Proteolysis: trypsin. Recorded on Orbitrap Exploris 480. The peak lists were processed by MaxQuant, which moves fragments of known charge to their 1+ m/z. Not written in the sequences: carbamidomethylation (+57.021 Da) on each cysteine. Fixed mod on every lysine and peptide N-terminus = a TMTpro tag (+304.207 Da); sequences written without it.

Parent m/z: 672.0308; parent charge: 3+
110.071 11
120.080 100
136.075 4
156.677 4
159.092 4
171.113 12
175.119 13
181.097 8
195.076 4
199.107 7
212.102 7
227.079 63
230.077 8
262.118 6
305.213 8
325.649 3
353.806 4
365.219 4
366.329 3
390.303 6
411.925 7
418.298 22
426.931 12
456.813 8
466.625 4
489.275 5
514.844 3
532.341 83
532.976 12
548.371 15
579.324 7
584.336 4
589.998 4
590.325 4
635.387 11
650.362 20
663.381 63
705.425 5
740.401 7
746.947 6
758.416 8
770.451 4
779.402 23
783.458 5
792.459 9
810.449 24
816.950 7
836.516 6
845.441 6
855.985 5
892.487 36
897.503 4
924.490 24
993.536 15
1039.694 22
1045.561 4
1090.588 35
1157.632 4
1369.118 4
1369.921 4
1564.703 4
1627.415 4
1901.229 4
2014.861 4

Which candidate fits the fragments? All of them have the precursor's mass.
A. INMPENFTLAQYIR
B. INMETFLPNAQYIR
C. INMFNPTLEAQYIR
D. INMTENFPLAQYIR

C, INMFNPTLEAQYIR.

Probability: 0.99
Annotated peaks: 175.119 -> y1, 579.324 -> y4, 650.362 -> y5, 779.402 -> y6, 892.487 -> y7, 993.536 -> y8, 1090.588 -> y9, 418.298 -> b1, 532.341 -> b2, 663.381 -> b3, 810.449 -> b4, 924.490 -> b5, 390.303 -> a1, 635.387 -> a3, 171.113 -> internal-PT-28, 181.097 -> internal-PT-18, 199.107 -> internal-PT, 212.102 -> internal-NP, 262.118 -> internal-FN, 120.080 -> immonium F, 136.075 -> immonium Y, 305.213 -> intact tag